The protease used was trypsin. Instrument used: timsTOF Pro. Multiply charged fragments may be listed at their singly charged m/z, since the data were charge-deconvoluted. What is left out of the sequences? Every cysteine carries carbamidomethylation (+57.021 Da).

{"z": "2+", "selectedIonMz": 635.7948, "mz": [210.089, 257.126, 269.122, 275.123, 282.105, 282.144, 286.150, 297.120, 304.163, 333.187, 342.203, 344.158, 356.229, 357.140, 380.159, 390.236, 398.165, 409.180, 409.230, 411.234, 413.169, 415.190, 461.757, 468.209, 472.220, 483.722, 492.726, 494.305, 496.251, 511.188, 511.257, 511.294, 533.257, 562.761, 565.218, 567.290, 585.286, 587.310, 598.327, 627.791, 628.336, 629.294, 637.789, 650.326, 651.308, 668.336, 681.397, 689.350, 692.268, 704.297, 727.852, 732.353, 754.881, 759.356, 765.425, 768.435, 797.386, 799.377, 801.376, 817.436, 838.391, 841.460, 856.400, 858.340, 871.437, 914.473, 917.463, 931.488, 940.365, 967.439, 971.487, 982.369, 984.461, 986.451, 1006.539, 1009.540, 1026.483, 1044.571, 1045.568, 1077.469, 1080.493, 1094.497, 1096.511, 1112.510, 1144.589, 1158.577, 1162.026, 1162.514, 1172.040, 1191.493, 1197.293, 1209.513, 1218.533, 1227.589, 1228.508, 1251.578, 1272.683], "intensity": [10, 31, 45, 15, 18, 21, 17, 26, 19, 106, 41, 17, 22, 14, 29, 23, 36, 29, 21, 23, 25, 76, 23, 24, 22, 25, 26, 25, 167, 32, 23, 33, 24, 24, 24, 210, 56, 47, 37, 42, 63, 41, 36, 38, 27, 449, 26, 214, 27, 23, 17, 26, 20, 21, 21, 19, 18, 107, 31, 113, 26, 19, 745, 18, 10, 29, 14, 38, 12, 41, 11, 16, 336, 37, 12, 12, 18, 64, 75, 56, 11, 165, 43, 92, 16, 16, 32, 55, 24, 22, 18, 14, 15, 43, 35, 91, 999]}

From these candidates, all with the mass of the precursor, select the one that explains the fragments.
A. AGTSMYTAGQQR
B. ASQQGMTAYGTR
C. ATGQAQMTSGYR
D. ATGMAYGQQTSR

Option B: ASQQGMTAYGTR. b and y ions matched in the spectrum: 0 for A, 12 for B, 0 for C and 0 for D.

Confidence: 0.99
Fragment matches: 257.126: internal QQ, 269.122: b3-H2O, 333.187: y3, 344.158: internal SQQ, 398.165: b4-NH3, 415.190: b4, 472.220: b5, 483.722: y9-H2O(2+), 492.726: y9(2+), 496.251: y4, 567.290: y5, 650.326: y6-H2O, 651.308: y6-NH3, 668.336: y6, 704.297: b7, 799.377: y7, 838.391: y8-H2O, 856.400: y8, 967.439: y9-NH3, 984.461: y9, 1094.497: y10-H2O, 1112.510: y10